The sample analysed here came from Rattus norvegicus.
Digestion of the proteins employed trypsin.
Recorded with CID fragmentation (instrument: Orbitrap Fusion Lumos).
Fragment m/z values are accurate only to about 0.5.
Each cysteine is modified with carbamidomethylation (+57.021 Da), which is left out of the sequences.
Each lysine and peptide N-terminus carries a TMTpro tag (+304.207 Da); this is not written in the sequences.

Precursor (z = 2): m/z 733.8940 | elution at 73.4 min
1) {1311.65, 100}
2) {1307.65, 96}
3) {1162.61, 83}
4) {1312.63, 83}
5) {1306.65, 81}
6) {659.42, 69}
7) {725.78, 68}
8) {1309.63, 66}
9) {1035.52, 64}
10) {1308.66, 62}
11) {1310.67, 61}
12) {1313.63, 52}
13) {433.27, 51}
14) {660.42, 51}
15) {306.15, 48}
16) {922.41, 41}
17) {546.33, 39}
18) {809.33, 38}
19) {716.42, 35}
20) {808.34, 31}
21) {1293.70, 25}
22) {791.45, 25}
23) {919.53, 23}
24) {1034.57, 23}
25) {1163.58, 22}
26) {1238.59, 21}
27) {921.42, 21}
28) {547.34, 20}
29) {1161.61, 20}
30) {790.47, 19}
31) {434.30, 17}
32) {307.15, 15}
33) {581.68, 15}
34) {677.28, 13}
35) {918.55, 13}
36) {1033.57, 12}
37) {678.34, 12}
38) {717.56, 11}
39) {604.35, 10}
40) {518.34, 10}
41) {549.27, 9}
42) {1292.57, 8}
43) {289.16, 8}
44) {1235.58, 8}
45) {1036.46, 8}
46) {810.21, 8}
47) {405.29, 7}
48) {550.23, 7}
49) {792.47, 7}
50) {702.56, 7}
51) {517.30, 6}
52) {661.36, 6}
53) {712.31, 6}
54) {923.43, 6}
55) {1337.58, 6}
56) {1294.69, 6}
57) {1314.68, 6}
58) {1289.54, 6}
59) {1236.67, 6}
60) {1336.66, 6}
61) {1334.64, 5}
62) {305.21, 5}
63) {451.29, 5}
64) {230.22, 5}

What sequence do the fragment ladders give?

A neutral mass of 1465.773 Da follows from the precursor at m/z 733.8940 with charge 2+.

With water plus a proton (19.018) as the starting point, the y ladder from the C-terminus reads:
y2 306.15: +287.13 = a gap that may be M + R, or T + W (this step gives no order)
y4 549.27: +243.12 = a gap that may be D + Q, or E + N, or G + W, or R + S (this step gives no order)
y5 677.28: +128.01 = Q
y6 808.34: +131.06 = M
y7 921.42: +113.08 = L/I
y8 1034.57: +113.15 = L/I
Remainder from the last y ion to MH+: 432.21 = Q with the terminal +304.21

b series read N-terminus first; origin at a proton (1.007):
b1 433.27: +432.26 = Q with the terminal +304.21
b2 546.33: +113.06 = L/I
b3 659.42: +113.09 = L/I
b4 790.47: +131.05 = M
b5 918.55: +128.08 = Q
b7 1161.61: +243.06 = a gap that may be D + Q, or E + N, or G + W, or R + S (this step gives no order)
b8 1292.57: +130.96 = M
From the end of the b ladder to the whole peptide (MH+, less water): 156.20 = R

From these steps alone: QLLMQ[243.06 Da]MR. Each L may be isoleucine.

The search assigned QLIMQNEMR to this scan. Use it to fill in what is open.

243.06 = NE (calculated 243.086)
Calculated mass 1465.771 Da; observed 1465.773 Da.

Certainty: 99%
Marked peaks: 659.42 -> b3, 433.27 -> b1, 306.15 -> y2, 546.33 -> b2, 808.34 -> y6, 1034.57 -> y8, 921.42 -> y7, 1161.61 -> b7, 790.47 -> b4, 434.30 -> b1+i, 677.28 -> y5, 918.55 -> b5, 518.34 -> a2, 549.27 -> y4, 1292.57 -> b8, 289.16 -> y2-NH3, 405.29 -> a1